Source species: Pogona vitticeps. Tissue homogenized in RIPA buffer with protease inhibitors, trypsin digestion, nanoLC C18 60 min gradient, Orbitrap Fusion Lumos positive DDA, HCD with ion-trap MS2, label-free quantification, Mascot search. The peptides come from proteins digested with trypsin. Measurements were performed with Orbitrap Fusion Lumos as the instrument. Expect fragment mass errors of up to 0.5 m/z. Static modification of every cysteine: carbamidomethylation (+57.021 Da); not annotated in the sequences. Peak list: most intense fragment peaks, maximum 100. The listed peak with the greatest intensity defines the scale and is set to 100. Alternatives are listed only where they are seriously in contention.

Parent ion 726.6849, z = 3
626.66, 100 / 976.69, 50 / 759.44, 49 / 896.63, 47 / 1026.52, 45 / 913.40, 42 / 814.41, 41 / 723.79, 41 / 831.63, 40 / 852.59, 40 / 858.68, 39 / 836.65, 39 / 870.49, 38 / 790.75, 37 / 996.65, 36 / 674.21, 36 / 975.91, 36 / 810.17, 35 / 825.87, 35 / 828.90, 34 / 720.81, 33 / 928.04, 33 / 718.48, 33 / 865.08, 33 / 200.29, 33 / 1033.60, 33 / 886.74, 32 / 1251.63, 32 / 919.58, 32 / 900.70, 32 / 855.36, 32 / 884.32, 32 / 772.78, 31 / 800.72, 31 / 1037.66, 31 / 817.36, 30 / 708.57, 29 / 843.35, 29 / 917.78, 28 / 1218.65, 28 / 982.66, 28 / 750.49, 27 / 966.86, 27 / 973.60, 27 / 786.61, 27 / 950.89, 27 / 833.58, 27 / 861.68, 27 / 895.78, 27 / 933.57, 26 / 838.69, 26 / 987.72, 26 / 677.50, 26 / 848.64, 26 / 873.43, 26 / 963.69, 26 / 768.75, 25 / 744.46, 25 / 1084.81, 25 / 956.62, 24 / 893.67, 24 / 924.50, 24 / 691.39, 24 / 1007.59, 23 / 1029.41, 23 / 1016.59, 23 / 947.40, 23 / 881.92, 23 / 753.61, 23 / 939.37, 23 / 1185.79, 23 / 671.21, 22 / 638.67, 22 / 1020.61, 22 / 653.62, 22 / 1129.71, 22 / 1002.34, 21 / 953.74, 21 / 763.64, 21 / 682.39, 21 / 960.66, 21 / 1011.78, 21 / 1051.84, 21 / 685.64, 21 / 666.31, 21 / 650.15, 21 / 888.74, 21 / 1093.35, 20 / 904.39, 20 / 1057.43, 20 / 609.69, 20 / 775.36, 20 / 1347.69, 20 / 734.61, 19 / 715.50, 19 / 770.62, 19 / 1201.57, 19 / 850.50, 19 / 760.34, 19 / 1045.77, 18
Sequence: NLCSWAVEGKNCTVNAQVK
Posterior probability: 99%
PTMs: only the fixed ones | Formula: C91H148N28O30S2 | Error: -1.3 ppm | Explained intensity: 18% | Backbone bonds with an ion: 10 of 18 | Species: Pogona vitticeps
Marked peaks: 200.29 [a2+], 609.69 [y11++], 674.21 [y12++], 720.81 [prec-H2O+++], 723.79 [y13++], 759.44 [y7+], 760.34 [y7+ 13C], 810.17 [b14++], 852.59 [y15++], 919.58 [y8+], 966.86 [b17++ or y17-H2O++], 975.91 [y17++], 1007.59 [b18-H2O++], 1016.59 [b18++], 1033.60 [y9+], 1218.65 [y11+], 1347.69 [y12+]